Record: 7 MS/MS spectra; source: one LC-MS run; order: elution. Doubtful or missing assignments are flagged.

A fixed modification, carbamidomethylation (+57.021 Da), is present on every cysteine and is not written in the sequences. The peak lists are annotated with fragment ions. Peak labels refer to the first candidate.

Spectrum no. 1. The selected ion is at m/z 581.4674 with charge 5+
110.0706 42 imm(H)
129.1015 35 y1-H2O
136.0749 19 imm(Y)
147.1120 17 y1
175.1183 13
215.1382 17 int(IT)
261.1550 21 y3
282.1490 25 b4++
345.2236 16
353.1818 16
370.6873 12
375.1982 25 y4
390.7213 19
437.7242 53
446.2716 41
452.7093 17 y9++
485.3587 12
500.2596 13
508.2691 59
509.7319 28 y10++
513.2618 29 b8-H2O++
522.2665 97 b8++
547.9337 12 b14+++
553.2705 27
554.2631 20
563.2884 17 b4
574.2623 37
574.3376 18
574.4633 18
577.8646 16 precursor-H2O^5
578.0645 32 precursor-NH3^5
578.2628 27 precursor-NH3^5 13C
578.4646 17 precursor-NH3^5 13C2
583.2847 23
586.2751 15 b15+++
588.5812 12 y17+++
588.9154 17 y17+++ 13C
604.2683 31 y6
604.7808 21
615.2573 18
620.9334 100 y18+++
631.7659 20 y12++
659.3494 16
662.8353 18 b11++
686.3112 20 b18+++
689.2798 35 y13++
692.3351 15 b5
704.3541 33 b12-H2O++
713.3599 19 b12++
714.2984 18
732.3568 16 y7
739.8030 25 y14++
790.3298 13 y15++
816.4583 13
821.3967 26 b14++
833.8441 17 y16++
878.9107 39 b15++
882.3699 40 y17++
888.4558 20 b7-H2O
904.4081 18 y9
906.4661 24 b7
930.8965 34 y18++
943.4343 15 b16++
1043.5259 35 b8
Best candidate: RKYDEITHPPSTTDDENGDKNDNGGK [0.99]
Cleavages seen: 19 of 25
Residues the ladder does not order: R1-D4, I6-T7, N21-D22

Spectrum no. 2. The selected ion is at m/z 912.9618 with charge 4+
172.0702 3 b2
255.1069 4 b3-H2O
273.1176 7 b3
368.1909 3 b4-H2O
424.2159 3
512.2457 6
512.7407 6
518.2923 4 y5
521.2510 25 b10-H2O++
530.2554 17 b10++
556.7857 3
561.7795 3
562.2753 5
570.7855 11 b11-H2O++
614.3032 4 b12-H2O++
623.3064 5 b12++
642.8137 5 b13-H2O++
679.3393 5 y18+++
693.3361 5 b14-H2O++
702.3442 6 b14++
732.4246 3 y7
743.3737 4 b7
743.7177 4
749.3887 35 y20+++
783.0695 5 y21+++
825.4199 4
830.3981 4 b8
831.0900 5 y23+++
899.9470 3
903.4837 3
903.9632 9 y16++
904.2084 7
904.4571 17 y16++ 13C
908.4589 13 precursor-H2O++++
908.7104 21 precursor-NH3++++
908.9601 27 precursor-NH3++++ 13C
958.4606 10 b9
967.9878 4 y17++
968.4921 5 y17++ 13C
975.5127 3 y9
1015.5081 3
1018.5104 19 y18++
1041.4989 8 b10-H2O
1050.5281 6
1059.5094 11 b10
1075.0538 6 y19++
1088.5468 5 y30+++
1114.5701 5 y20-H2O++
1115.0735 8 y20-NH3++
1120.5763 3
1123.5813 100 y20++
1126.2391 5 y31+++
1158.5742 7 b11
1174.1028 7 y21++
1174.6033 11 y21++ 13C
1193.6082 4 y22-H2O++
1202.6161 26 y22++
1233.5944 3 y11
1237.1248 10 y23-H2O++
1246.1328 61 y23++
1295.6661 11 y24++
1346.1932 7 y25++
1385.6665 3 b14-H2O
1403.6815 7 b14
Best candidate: NGTLDKNSQTVSGTPITQTESKKEENETISNVAK [0.99]
Cleavages seen: 19 of 33
Residues the ladder does not order: N1-G2, D5-N7, T19-K23, N26-E27, T28-I29, S30-K34

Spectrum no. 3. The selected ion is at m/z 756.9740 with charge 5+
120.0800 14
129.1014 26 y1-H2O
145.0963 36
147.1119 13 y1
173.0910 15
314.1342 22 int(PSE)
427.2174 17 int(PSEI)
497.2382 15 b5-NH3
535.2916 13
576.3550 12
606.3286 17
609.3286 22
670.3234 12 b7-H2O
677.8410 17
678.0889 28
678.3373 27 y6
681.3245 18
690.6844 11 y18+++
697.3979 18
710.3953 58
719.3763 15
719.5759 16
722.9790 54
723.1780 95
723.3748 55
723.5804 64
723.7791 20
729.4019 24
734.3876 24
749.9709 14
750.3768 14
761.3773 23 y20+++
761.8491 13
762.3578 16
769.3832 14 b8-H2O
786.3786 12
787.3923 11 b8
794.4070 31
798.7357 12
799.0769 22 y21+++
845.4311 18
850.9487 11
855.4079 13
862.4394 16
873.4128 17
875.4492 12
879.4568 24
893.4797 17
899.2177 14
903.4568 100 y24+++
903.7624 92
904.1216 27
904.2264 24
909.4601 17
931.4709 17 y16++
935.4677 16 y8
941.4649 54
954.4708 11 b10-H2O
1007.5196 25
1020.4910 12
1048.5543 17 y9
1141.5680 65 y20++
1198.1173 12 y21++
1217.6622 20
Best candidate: QLGNTSSVANTPSEIPDAHKAEQEDIIEKTESVDK [0.90]
Cleavages seen: 10 of 34
Residues the ladder does not order: Q1-V8, A9-T11, P12-E14, P16-D17, A18-H19, K20-I26, E28-K29, T30-D34

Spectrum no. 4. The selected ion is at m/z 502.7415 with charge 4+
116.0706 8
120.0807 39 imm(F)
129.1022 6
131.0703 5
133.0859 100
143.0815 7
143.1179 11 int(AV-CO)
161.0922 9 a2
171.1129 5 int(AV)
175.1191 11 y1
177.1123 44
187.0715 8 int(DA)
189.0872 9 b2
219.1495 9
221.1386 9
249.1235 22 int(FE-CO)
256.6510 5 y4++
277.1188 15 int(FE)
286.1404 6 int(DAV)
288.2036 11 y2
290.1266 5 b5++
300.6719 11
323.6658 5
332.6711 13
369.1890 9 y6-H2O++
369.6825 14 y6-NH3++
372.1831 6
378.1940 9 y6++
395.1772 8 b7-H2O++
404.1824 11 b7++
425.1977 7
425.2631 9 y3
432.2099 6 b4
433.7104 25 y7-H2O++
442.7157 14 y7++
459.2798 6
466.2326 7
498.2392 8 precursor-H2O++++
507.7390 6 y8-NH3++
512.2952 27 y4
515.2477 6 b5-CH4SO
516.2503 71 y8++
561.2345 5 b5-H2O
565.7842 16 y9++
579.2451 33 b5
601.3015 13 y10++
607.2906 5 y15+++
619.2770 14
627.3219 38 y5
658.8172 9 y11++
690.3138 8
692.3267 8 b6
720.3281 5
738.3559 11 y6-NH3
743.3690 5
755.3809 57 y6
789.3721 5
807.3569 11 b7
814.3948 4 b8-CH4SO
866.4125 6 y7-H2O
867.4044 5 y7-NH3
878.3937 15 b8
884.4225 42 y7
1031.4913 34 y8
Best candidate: STKDM(ox)IDAVFEQDSHLR [0.99]
Cleavages seen: 14 of 16
Residues the ladder does not order: S1-T2, K3-D4

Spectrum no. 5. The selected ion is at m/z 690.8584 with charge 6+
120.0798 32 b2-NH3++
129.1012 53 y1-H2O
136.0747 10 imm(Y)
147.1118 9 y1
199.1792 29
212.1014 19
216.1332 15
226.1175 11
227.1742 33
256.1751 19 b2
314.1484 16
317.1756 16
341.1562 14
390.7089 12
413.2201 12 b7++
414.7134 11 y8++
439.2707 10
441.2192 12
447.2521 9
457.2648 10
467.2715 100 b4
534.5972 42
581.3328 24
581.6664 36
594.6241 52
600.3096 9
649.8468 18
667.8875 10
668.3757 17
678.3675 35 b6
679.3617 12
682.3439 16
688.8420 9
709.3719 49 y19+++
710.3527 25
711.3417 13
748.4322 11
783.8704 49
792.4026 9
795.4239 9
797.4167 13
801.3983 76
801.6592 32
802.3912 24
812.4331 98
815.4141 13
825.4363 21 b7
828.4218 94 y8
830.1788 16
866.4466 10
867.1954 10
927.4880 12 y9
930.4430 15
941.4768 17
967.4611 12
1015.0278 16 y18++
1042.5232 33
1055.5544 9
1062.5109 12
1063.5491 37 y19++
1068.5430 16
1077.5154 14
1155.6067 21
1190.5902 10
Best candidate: RVPNPNFLGNCNIKDFKPPYIYSHVNKVPQNVAGDK [0.90]
Cleavages seen: 9 of 35
Residues the ladder does not order: R1-V2, P3-N4, P5-N6, L8-K17, P19-K27, P29-D35

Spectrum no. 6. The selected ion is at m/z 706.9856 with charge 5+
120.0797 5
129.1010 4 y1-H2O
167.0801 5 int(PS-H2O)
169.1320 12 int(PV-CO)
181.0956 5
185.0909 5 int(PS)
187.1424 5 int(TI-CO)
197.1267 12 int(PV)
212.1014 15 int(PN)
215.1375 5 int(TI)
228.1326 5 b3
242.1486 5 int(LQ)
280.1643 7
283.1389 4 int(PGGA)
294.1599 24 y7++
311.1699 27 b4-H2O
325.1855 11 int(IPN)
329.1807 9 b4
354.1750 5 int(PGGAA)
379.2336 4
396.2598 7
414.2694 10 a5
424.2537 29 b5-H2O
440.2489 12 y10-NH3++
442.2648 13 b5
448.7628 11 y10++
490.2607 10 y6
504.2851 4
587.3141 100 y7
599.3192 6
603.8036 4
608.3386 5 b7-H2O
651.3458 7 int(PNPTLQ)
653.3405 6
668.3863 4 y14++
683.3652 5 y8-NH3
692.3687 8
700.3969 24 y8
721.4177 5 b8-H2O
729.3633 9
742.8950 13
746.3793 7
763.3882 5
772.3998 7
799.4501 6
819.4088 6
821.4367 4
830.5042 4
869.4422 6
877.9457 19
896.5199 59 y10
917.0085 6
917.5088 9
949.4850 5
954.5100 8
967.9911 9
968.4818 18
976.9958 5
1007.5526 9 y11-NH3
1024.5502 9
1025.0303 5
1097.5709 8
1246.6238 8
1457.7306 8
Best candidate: AGVTIPSIPNPIANHTVTNSPNPTLQPVIPGGAASK [0.60]; or anything else [0.40]

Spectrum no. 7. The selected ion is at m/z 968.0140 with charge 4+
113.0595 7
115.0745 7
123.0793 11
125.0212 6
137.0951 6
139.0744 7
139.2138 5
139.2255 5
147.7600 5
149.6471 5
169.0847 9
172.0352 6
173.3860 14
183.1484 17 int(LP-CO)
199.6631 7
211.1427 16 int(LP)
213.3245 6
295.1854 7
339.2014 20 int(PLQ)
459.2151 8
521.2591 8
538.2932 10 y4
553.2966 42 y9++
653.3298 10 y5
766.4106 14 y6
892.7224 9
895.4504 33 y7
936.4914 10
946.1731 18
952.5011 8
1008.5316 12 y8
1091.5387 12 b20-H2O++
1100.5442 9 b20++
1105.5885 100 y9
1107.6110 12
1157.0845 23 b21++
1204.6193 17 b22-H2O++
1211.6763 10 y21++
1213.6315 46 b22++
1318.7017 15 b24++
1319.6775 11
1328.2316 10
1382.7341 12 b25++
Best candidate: ESSPDTM(ox)KLTDLLSLINSTHLLPLQPIEIDYTVR [0.90]
Cleavages seen: 11 of 33
Residues the ladder does not order: E1-L13, S14-H20, P23-L24, Y31-R34

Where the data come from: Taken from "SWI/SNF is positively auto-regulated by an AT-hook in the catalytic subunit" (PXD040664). The sample under study is from Saccharomyces cerevisiae. Sample conditions: material: purified SWI/SNF complex bound to nucleosomes; treatment: BS3 crosslinking; dose: 115 uM BS3; time: 2 h crosslinking. The sample was digested using trypsin. The peptide ions were fragmented by HCD; the mass spectrometer was LTQ Orbitrap Elite.